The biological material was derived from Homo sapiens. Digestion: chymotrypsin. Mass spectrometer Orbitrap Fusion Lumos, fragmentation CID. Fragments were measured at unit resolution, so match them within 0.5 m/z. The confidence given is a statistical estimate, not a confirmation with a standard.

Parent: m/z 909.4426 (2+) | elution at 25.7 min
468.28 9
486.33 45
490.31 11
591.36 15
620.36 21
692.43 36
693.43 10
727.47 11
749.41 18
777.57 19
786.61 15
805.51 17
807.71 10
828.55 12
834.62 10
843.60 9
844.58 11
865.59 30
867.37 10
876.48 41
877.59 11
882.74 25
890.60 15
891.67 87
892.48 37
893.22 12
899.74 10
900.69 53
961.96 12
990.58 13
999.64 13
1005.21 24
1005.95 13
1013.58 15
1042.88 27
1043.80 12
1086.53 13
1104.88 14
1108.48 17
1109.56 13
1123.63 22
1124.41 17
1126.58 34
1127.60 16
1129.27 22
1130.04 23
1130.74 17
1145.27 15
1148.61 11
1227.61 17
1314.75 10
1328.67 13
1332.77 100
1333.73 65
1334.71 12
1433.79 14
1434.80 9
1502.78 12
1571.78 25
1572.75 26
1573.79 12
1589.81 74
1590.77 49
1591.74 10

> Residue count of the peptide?
The peptide has 19 residues.

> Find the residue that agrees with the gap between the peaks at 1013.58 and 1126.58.
The gap equals 113.00 and corresponds to leucine or isoleucine (L/I), which has a residue mass of 113.08.

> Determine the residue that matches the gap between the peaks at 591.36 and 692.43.
Here the gap is 101.07, a match for threonine (T) with its residue mass of 101.05.

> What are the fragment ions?
490.31 y5 | 591.36 y6 +T | 692.43 y7 +T | 805.51 y8 +L | 876.48 y9 +A | 990.58 y10 +N | 1148.61 y12 +GT | 1332.77 y14 +PS | 1433.79 y15 +T | 486.33 b5 | 727.47 b8 +PSG | 828.55 b9 +T | 1013.58 b11 +NA | 1126.58 b12 +L | 1227.61 b13 +T | 1328.67 b14 +T | 1502.78 b16 +SS | 1589.81 b17 +S | 1314.75 y14-H2O | 468.28 b5-H2O | 1571.78 b17-H2O | 900.69 precursor-H2O²⁺ | 693.43 y7 iso1 | 877.59 y9 iso1 | 1127.60 b12 iso1 | 1333.73 y14 iso1 | 1434.80 y15 iso1 | 1590.77 b17 iso1

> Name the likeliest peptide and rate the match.
AAQNTPSGTNALTTSSSPL - almost certain

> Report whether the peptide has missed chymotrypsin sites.
The chain stayed uncut after L12, which makes 1.

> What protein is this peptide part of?
CUGBP Elav-like family member 1 (CELF1, Q92879), residues 273 to 291.